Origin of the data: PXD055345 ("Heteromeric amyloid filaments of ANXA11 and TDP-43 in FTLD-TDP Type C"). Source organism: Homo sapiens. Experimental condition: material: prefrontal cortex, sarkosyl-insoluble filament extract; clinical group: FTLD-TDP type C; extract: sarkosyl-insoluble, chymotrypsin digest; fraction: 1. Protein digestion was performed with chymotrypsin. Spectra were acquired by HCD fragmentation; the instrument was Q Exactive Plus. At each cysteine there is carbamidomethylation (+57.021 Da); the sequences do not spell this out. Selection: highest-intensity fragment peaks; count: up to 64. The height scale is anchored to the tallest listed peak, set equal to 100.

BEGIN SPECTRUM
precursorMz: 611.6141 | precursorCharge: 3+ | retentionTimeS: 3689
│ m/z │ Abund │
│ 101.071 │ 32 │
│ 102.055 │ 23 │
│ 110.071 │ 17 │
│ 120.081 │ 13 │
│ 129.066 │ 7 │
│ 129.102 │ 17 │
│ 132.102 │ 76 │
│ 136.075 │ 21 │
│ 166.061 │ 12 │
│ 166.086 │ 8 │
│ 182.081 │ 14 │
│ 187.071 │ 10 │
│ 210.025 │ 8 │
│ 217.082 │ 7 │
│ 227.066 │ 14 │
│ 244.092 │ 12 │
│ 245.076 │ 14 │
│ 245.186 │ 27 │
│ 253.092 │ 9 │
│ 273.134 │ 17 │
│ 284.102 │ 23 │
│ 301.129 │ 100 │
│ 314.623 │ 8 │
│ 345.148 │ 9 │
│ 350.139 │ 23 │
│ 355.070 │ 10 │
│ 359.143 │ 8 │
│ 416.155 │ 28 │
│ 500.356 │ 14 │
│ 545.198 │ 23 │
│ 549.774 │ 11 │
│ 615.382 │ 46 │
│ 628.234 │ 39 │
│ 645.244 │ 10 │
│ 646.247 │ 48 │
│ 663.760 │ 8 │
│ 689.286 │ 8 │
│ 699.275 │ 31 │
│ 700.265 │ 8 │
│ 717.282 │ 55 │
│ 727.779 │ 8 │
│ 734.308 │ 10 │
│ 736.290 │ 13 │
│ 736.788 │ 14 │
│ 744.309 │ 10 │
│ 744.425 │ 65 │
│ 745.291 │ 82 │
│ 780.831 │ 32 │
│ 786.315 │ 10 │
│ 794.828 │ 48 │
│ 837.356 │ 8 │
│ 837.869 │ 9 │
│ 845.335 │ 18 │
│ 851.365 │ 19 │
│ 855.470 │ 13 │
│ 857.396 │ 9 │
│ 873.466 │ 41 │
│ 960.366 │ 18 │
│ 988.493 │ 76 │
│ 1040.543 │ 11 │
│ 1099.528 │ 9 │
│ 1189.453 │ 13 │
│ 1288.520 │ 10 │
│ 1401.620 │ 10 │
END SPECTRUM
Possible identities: {"YHDETAQDEEDRVLI": 0.99}
PTMs: none
Share of listed intensity explained: 79%
From protein: Pleckstrin homology domain-containing family B member 1 (PLEKHB1, Q9UF11)
Taxon: Homo sapiens
Precursor neutral mass: 1831.820 Da
Peptide ends: one end was not made by the enzyme
Residues whose order the peaks leave open: Y1-H2
Ions assigned: 132.102: y1, 245.186: y2, 500.356: y4, 615.382: y5, 744.425: y6, 873.466: y7, 988.493: y8, 301.129: b2, 416.155: b3, 545.198: b4, 646.247: b5, 717.282: b6, 359.143: b6++, 845.335: b7, 960.366: b8, 745.291: b12++, 794.828: b13++, 851.365: b14++, 1099.528: y9-NH3, 549.774: y9-H2O++, 628.234: b5-H2O, 314.623: b5-H2O++, 699.275: b6-H2O, 350.139: b6-H2O++, 736.290: b12-H2O++, 786.315: b13-NH3++, 273.134: a2, 689.286: a6, 217.082: DE-CO internal, 227.066: DE-H2O internal, 244.092: QD internal, 245.076: DE internal, 253.092: HD internal, 101.071: imm. Q, 102.055: imm. E, 110.071: imm. H, 136.075: imm. Y, 736.788: b12-H2O++ isotope